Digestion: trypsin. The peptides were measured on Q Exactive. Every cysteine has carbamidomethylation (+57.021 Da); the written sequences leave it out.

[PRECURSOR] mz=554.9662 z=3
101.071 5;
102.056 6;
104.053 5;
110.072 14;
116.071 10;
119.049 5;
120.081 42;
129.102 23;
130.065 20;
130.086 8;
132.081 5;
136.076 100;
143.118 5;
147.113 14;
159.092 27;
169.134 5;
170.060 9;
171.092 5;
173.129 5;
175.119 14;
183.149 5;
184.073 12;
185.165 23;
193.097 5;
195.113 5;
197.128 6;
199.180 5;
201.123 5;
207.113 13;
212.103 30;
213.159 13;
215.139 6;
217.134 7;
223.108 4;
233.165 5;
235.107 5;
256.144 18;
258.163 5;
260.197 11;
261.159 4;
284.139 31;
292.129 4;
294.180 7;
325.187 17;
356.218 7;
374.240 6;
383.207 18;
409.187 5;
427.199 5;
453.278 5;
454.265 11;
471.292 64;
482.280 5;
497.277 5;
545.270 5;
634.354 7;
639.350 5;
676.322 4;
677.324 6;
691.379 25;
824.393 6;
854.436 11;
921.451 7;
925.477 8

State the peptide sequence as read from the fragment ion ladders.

A neutral mass of 1661.877 Da follows from the precursor at m/z 554.9662 with charge 3+.

With water plus a proton (19.018) as the starting point, the y ladder from the C-terminus reads:
y1 147.113: +128.095 = K
y2 260.197: +113.084 = L/I
y3 374.240: +114.043 = N
y4 471.292: +97.052 = P
y5 634.354: +163.062 = Y
y6 691.379: +57.025 = G
y7 854.436: +163.057 = Y
y8 925.477: +71.041 = A
The last y ion falls 737.41 short of MH+, which corresponds to a gap (residues unknown)

b-ion series, N-terminus onward, starting at 1.007 (a proton):
b2 213.159: +212.152 = possibly L/I + V
b3 356.218: +143.059 = E(+14.02)
b5 639.350: +283.132 = possibly P + W

b 639.350 plus y 925.477 differs from the neutral mass plus two protons by 99.06 = V

Putting the steps together: [gap 212.152]E[+14.0157][gap 283.132]VAYGYPNLK. This is not a full sequence. L = Leu or Ile.

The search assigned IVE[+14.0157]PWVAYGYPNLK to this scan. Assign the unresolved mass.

212.152: IV, 212.152 by calculation
283.132: PW, 283.132 by calculation
Its calculated mass is 1661.882 Da, and the precursor gives 1661.877.

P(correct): 90%
Ion assignments:
147.113: y1+ +K
260.197: y2+ +L
374.240: y3+ +N
471.292: y4+ +P
634.354: y5+ +Y
691.379: y6+ +G
854.436: y7+ +Y
925.477: y8+ +A
213.159: b2+ +IV
356.218: b3+ +E[+14.0157]
639.350: b5+ +PW
129.102: y1-H2O+
130.086: y1-NH3+
454.265: y4-NH3+
185.165: a2+
207.113: internal-AY-CO
212.103: internal-PN
235.107: internal-AY
256.144: internal-PW-CO
284.139: internal-PW
292.129: internal-AYG
325.187: internal-PNL
383.207: internal-PWV
409.187: internal-E[+14.0157]PW-H2O
427.199: internal-E[+14.0157]PW
136.076: Y immonium
159.092: W immonium